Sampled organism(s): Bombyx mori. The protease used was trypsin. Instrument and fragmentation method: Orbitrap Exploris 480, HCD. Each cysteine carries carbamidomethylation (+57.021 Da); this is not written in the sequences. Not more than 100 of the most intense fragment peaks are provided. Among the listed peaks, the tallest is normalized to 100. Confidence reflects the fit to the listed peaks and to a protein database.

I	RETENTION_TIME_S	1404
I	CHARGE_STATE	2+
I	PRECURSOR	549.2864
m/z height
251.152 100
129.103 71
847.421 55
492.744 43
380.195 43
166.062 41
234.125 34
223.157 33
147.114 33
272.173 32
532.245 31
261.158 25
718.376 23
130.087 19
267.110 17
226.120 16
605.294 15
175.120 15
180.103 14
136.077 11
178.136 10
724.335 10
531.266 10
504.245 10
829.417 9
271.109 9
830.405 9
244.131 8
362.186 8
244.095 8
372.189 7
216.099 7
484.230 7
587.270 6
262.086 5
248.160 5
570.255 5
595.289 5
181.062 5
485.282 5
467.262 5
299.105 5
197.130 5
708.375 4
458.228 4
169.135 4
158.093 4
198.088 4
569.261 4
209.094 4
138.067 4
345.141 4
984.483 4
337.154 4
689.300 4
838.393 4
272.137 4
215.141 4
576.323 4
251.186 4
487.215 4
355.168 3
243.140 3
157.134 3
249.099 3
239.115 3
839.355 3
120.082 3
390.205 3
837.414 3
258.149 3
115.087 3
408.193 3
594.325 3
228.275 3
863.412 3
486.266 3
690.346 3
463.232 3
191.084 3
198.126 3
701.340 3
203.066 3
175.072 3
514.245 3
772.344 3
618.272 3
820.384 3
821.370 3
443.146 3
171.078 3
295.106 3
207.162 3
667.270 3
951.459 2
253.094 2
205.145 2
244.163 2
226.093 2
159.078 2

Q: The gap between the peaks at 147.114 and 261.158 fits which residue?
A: Observed difference: 114.044. Matching residue: asparagine (N). Residue mass: 114.043.

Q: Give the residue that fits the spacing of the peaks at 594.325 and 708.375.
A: Observed 114.050, residue mass 114.043, matched to asparagine (N).

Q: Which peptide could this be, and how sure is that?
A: LHELTNENK
Reliability: 0.99
Next best: nothing close

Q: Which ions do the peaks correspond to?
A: 129.103 -> y1-H2O; 130.087 -> y1-NH3; 147.114 -> y1; 197.130 -> internal LT-H2O; 198.088 -> internal TN-H2O; 215.141 -> internal LT; 216.099 -> internal TN; 223.157 -> a2; 239.115 -> internal HE-CO; 244.095 -> internal NE; 244.131 -> y2-NH3; 249.099 -> internal HE-H2O; 251.152 -> b2; 261.158 -> y2; 267.110 -> internal HE; 345.141 -> internal TNE; 362.186 -> b3-H2O; 372.189 -> y3-H2O; 380.195 -> b3; 390.205 -> y3; 458.228 -> internal ELTN; 484.230 -> y8-NH3^2+; 487.215 -> y4-NH3; 492.744 -> y8^2+; 504.245 -> y4; 576.323 -> b5-H2O; 594.325 -> b5; 605.294 -> y5; 708.375 -> b6; 718.376 -> y6; 820.384 -> b7-NH3; 829.417 -> y7-H2O; 837.414 -> b7; 847.421 -> y7; 951.459 -> b8; 984.483 -> y8

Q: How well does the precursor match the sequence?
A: The error is +6.3 ppm relative to the theoretical m/z of 549.2829.

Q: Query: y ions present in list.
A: y1, y2, y3, y4, y5, y6, y7 and y8.

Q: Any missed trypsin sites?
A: No, none.